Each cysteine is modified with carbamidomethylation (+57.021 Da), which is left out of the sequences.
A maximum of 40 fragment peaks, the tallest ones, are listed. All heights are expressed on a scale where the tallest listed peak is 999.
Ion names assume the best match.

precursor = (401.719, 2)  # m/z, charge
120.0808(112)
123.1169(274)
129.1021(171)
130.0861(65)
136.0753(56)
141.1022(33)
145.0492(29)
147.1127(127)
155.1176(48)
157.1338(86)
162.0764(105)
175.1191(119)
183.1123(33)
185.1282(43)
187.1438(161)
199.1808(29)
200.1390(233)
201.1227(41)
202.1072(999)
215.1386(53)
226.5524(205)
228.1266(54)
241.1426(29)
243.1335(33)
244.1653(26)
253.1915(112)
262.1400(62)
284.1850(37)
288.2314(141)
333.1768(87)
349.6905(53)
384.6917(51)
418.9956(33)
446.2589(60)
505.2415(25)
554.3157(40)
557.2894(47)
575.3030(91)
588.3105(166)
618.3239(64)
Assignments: y1-H2O at 129.1021, y1-NH3 at 130.0861, y1 at 147.1127, a2 at 200.1390, y2 at 262.1400, y3 at 333.1768, y4 at 446.2589, y5-H2O at 557.2894, y5 at 575.3030
Candidate sequences: {"NIEIADK": 0.99}
Modifications: none | Cleavages seen: 5 of 6 | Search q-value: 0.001 | Species: Fervidobacterium changbaicum | Measured neutral mass: 801.423 Da | Order not fixed by the main ion series: N1-I2

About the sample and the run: The specimen is from Fervidobacterium changbaicum. Bead-beating protein extraction, short SDS-PAGE migration, single band excision, cysteine alkylation, trypsin digestion; Exploris 480 data-dependent acquisition, label-free spectral counting. Recorded for this sample: strain: CBS-1; genome: CP026721. Proteolysis: trypsin. These spectra were measured on Orbitrap Exploris 480.